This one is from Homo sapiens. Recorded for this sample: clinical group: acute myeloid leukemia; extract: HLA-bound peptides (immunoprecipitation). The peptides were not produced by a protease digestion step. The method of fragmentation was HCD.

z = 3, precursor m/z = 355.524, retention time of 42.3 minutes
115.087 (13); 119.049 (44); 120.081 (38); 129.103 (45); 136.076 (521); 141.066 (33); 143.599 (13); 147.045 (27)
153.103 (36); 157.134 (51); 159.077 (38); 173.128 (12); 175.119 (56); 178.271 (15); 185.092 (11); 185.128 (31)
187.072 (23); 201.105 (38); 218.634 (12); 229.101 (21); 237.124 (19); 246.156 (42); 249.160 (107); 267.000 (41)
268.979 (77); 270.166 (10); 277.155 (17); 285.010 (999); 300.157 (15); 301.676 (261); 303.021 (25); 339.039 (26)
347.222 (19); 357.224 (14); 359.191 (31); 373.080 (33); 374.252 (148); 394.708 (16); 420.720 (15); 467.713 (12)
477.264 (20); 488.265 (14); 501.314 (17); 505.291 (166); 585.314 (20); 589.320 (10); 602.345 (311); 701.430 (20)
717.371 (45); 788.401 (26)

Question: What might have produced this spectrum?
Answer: YLADPMKAR (near certain)

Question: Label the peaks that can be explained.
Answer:
| m/z | ion |
|---|---|
| 175.119 | y1 +R |
| 246.156 | y2 +A |
| 374.252 | y3 +K |
| 505.291 | y4 +M |
| 602.345 | y5 +P |
| 301.676 | y5 2+ |
| 717.371 | y6 +D |
| 359.191 | y6 2+ |
| 394.708 | y7 2+ +A |
| 277.155 | b2 +YL |
| 357.224 | y3-NH3 |
| 488.265 | y4-NH3 |
| 585.314 | y5-NH3 |
| 249.160 | a2 |
| 157.134 | internal-LA-CO |
| 159.077 | internal-AD-CO |
| 185.128 | internal-LA |
| 187.072 | internal-AD |
| 201.105 | internal-PM-CO |
| 229.101 | internal-PM |
| 300.157 | internal-LAD |
| 136.076 | imm. Y |

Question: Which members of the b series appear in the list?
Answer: b2.

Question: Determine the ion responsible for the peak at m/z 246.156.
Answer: m/z 246.156, ion y2, the last 2 residues (AR), charge 1+.

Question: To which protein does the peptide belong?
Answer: Signal recognition particle 9 kDa protein (SRP9, P49458), residues 18 to 26.